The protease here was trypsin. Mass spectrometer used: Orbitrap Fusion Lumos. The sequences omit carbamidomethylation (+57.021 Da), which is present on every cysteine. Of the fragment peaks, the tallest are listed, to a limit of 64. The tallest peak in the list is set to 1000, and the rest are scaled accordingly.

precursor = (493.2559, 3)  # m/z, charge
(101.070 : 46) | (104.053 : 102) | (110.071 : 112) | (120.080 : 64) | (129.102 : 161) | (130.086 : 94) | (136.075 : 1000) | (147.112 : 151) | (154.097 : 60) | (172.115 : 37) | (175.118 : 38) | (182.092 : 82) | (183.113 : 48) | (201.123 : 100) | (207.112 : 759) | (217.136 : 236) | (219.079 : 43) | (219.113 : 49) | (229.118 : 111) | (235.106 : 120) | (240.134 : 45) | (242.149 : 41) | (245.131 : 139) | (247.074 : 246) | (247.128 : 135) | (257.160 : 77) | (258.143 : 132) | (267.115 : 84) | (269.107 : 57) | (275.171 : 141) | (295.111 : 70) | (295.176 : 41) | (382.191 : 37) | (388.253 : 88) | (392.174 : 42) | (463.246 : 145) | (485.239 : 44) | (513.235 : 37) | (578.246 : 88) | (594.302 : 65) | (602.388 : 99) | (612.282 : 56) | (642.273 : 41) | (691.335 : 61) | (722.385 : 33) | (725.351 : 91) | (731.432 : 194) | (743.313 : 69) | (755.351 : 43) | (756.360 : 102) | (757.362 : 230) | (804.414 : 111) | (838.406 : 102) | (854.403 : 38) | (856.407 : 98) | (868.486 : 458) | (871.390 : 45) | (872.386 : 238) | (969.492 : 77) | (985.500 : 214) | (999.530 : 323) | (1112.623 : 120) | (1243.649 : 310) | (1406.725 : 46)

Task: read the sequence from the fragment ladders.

Precursor: m/z 493.2559; charge: 3+; neutral mass: 1476.746 Da.

y series from the C-terminal end, starting value H2O + H+ (19.018):
y1 147.112: +128.094 = K
y2 275.171: +128.059 = Q
y3 388.253: +113.082 = L/I
y5 602.388: +214.135 = tentatively L/I + T, order unknown
y6 731.432: +129.044 = E
y7 868.486: +137.054 = H
y8 999.530: +131.044 = M
y9 1112.623: +113.093 = L/I
y10 1243.649: +131.026 = M
y11 1406.725: +163.076 = Y
Beyond the last y ion, up to the whole peptide (MH+): 71.03 = A

Partial sequence: AYMLMHE[gap 214.135]LQK. L is written for L/I.

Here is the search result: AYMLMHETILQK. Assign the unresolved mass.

TI weighs 214.132, for the gap of 214.135.
The peptide's calculated mass is 1476.747 Da.

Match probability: 99%
Ion assignments: 136.075 = imm(Y), 207.112 = a2, 868.486 = y7, 999.530 = y8, 1243.649 = y10, 217.136 = int. ML-CO, 731.432 = y6, 129.102 = y1-H2O, 147.112 = y1, 275.171 = y2, 245.131 = int. ML, 258.143 = y2-NH3, 235.106 = b2, 1112.623 = y9, 110.071 = imm(H), 104.053 = imm(M), 602.388 = y5, 130.086 = y1-NH3, 388.253 = y3, 267.115 = int. YM-CO, 257.160 = y2-H2O, 295.111 = int. YM, 269.107 = int. MH, 1406.725 = y11, 101.070 = imm(Q), 242.149 = int. LQ, 382.191 = int. LMH